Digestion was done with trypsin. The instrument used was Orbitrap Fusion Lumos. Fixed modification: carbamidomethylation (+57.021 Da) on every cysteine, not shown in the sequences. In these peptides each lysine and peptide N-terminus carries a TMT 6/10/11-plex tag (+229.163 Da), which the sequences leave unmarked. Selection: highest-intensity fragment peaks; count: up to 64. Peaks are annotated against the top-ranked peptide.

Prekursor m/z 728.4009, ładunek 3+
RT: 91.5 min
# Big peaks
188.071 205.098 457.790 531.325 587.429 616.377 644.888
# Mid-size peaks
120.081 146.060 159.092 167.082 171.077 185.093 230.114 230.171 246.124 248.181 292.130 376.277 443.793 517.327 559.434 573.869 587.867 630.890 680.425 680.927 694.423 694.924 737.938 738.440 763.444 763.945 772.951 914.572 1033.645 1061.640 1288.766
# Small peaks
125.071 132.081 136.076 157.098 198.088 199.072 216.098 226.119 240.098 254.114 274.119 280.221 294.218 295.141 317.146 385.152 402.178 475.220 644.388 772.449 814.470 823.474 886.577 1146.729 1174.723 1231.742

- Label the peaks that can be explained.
  y1 +W: 205.098
y2 +S: 292.130
b1 +K: 587.429
b1^2+: 294.218
b4 +PTE: 914.572
b4^2+: 457.790
b5 +F: 1061.640
b5^2+: 531.325
b6 +I: 1174.723
b6^2+: 587.867
b7 +G: 1231.742
b7^2+: 616.377
b8 +G: 1288.766
b8^2+: 644.888
b9^2+ +V: 694.423
b10^2+ +S: 737.938
y2-H2O: 274.119
y3-H2O: 402.178
b11-H2O^2+: 772.449
a1: 559.434
a4: 886.577
a5: 1033.645
a6: 1146.729
GV internal: 157.098
QS-H2O internal: 198.088
QS internal: 216.098
TQ internal: 230.114
TQS internal: 317.146
PTEF internal: 475.220
imm. F: 120.081
imm. W: 159.092
cleaved tag: 230.171
b9^2+ iso1: 694.924
b10^2+ iso1: 738.440
b11-H2O^2+ iso1: 772.951

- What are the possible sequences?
  KPTEFIGGVSSTTQSW
Assignment confidence: confident, 99%
Other possibilities: none